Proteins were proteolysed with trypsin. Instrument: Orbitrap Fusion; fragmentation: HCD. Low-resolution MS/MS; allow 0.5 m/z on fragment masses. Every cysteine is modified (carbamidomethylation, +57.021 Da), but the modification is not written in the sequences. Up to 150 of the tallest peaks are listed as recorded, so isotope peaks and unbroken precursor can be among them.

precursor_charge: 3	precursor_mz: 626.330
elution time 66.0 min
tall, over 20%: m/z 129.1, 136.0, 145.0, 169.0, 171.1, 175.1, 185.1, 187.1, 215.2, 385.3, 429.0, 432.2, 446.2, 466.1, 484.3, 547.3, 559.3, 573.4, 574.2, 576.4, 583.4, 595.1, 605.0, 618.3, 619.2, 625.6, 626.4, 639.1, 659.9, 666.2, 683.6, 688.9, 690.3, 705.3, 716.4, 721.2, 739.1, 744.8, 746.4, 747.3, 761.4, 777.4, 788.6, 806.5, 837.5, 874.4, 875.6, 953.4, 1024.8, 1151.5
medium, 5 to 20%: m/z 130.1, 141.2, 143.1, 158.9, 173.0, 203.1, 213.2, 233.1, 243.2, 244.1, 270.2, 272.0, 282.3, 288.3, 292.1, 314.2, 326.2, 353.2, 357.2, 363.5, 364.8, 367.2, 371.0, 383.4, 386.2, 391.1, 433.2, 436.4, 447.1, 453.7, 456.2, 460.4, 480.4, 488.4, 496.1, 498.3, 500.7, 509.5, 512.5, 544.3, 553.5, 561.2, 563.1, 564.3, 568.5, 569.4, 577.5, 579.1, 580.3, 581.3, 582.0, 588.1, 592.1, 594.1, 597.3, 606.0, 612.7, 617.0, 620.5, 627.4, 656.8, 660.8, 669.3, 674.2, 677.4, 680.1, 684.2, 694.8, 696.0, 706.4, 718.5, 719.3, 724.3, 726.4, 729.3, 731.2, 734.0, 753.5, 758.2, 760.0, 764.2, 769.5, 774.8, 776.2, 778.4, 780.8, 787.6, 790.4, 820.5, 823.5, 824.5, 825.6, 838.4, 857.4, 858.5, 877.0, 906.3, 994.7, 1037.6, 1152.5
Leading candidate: TLVAVLENYQQADGSIR (confident, 99%)
PTMs: none; Elemental formula: C81H133N23O28; Cleavages seen: 12 of 16; Measured neutral mass: 1875.968 Da
Peak assignments:
136.0,immonium Y
175.1,y1+
187.1,a2+
215.2,b2+
270.2,y2-H2O+
288.3,y2+
314.2,b3+
357.2,y3-H2O+ or a4+
367.2,b4-H2O+
385.3,b4+
386.2,b4+ M+1
432.2,y4+
484.3,b5+
547.3,y5+
576.4,y10++
618.3,y6+
619.2,y6+ M+1
726.4,b7+
729.3,y7-NH3+
746.4,y7+
747.3,y7+ M+1
874.4,y8+
1151.5,y10+
1152.5,y10+ M+1